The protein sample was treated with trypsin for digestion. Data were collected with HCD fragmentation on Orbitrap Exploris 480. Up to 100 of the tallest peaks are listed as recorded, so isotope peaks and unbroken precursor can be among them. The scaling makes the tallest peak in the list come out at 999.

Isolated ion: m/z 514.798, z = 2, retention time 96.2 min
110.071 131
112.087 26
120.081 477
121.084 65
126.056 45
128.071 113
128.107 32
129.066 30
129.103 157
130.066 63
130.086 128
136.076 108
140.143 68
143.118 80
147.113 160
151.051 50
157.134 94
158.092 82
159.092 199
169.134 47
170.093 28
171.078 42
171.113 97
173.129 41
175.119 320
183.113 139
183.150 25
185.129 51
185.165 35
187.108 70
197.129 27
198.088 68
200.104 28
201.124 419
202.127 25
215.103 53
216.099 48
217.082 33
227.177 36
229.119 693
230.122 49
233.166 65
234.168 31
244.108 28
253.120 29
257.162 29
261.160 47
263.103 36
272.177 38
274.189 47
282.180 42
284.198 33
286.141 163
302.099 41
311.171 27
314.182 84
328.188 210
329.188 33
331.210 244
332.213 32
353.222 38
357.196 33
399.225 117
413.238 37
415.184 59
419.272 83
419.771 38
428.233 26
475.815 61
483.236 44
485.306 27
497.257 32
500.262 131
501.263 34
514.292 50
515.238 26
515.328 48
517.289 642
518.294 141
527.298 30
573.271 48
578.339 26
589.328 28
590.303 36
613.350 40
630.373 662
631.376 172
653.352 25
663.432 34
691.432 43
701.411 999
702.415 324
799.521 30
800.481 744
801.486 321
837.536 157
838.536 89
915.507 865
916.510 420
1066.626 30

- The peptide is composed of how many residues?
  It contains 9 residues.

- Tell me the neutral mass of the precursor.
  It is 1027.581 Da, since (m/z − 1.00728) × 2 gives that value.

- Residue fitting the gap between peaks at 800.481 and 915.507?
  The gap is 115.026, which matches aspartate (D), residue mass 115.027.

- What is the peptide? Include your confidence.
  IDVALWGVR [confident, 99%]

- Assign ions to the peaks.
  175.119  y1
274.189  y2
331.210  y3
517.289  y4
630.373  y5
701.411  y6
800.481  y7
915.507  y8
229.119  b2
328.188  b3
399.225  b4
158.092  y1-NH3
257.162  y2-NH3
314.182  y3-NH3
500.262  y4-NH3
613.350  y5-NH3
201.124  a2
143.118  int VA-CO
157.134  int AL-CO
171.113  int VA
185.129  int AL
187.108  int DV-CO
215.103  int DV
244.108  int WG
284.198  int VAL
286.141  int DVA
357.196  int LWG
428.233  int ALWG
112.087  imm(R-NH3)
159.092  imm(W)
202.127  a2 isotope
230.122  b2 isotope
329.188  b3 isotope
332.213  y3 isotope
501.263  y4-NH3 isotope
518.294  y4 isotope
631.376  y5 isotope
702.415  y6 isotope
801.486  y7 isotope
916.510  y8 isotope

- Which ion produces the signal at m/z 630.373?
  The m/z 630.373 peak is y5, meaning the last 5 residues (LWGVR), charge 1+.

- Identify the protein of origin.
  Krueppel homolog 2 (A0A8R2AL93), residues 29 to 37.

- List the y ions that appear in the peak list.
  y1, y2, y3, y4, y5, y6, y7 and y8.